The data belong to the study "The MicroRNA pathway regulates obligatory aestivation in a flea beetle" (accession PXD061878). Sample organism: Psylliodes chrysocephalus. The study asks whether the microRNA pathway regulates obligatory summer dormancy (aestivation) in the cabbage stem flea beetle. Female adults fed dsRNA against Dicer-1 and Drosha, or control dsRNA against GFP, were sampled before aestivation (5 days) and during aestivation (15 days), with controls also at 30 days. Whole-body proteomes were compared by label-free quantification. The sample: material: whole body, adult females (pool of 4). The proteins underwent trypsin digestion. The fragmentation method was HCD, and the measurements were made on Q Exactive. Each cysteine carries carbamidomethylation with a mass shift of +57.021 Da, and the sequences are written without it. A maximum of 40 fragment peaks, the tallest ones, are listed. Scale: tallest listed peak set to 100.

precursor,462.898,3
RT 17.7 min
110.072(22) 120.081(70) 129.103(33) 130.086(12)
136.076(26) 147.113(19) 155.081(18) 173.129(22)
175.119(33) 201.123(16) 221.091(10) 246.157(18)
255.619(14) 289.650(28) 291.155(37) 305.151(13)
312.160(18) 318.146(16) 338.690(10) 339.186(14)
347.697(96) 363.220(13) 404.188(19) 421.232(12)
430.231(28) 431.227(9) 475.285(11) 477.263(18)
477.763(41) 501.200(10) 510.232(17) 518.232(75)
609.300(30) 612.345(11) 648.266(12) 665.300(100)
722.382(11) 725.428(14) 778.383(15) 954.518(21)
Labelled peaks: 110.072 H immonium, 120.081 F immonium, 175.119 y1, 255.619 b4²⁺, 305.151 b5²⁺, 404.188 y3, 501.200 y4-NH3, 510.232 b4, 518.232 y4, 609.300 b5, 665.300 y5, 722.382 b6, 778.383 y6
Ranked matches: {"HKEDVLFNNDR": "99%"}
Chemical formula: C59H91N19O20
Backbone bonds with an ion: 6 of 10
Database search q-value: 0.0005
Species: Psylliodes chrysocephalus
Residues the ladder does not order: H1-D4, N9-D10